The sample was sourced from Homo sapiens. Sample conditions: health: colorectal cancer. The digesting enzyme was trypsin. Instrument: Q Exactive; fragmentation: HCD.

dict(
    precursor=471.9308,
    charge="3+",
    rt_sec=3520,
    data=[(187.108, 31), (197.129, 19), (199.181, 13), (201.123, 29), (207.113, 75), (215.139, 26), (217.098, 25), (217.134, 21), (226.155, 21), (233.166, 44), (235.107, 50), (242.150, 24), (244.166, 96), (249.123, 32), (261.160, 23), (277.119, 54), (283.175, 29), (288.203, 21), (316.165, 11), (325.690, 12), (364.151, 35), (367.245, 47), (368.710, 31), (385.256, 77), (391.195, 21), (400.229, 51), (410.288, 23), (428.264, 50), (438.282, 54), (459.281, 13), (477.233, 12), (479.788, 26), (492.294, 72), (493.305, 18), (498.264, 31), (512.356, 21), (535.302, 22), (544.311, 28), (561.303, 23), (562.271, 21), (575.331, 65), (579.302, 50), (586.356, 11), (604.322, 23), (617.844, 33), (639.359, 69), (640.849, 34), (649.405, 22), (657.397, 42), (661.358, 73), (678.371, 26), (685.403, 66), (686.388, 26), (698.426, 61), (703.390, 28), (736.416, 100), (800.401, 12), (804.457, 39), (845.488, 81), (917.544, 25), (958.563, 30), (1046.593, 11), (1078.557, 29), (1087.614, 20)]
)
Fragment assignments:
ion	m/z
y4	492.294
y5	639.359
y6	736.416
y6++	368.710
b5	579.302
b6	678.371
b5-NH3	562.271
Possible sequences:
  NR[+0.9840]HGLVPFAFVR 25%
  N[+0.9840]RHGLVPFAFVR 15%